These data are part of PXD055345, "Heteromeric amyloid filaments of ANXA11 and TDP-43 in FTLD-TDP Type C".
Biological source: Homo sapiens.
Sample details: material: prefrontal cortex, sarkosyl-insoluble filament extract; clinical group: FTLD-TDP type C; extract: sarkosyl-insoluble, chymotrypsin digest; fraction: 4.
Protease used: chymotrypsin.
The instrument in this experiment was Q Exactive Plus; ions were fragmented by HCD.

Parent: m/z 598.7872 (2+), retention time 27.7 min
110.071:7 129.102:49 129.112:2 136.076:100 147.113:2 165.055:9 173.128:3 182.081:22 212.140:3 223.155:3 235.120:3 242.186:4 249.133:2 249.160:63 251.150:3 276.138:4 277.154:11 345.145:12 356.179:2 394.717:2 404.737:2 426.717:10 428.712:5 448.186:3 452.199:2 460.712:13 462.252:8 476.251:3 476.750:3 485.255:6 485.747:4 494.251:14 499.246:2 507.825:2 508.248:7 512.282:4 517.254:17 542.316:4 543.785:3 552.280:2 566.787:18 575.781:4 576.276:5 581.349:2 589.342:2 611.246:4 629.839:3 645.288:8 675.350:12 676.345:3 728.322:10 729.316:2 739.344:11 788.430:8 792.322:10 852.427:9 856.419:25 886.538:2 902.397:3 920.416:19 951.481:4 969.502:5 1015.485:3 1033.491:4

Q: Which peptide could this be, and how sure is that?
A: YLKM[+15.9949]KGDYY (high)

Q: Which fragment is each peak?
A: 136.076 -> imm. Y, 182.081 -> y1, 242.186 -> int. LK, 249.160 -> a2, 276.138 -> int. KM[+15.9949], 277.154 -> b2, 345.145 -> y2, 426.717 -> b7++, 428.712 -> y7-CH4SO++, 448.186 -> int. M[+15.9949]KGD, 452.199 -> y7-NH3++, 460.712 -> y7++, 485.255 -> y8-CH4SO++, 499.246 -> b8-H2O++, 508.248 -> b8++, 517.254 -> y8++, 552.280 -> b4, 566.787 -> precursor-CH4SO++, 645.288 -> y5, 728.322 -> y6-CH4SO, 788.430 -> b7-CH4SO, 792.322 -> y6, 852.427 -> b7, 856.419 -> y7-CH4SO, 920.416 -> y7, 969.502 -> y8-CH4SO, 1015.485 -> b8, 1033.491 -> y8

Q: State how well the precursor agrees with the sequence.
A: The calculated value is m/z 598.7864, and the resulting error is +1.3 ppm.

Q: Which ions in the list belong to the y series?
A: y1, y2, y5, y6, y7 and y8.